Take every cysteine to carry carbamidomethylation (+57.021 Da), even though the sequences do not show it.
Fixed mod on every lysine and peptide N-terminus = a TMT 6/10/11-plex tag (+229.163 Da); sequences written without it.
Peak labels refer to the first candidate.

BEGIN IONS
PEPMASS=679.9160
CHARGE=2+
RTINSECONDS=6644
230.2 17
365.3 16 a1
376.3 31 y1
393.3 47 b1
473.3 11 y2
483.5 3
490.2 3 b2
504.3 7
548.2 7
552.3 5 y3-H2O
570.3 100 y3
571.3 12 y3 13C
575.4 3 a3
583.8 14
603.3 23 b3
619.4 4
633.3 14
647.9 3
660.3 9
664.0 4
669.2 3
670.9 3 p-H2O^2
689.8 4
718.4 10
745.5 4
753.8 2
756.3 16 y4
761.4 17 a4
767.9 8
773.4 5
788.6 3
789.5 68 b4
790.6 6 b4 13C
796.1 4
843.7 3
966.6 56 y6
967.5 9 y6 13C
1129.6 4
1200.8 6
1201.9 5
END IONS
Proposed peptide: YPLWPPK
ID confidence: secure, 99%
Runners-up: n/a
Mods: only the fixed ones; Chemical formula: C63[13C]8H105N11[15N]2O13; Explained intensity: 75%; Protein's organism: Paratrimastix pyriformis; Observed mass: 1357.817 Da; Order not fixed by the main ion series: none

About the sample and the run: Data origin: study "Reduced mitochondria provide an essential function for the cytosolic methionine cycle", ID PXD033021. Sample: Paratrimastix pyriformis. Recorded for this sample: material: cells; tmt channels: differential centrifugation subcellular fractions (LOPIT). The digest was prepared with trypsin. Acquisition details: instrument Orbitrap Fusion, fragmentation CID. The fragment scans are low resolution (about ±0.5 m/z).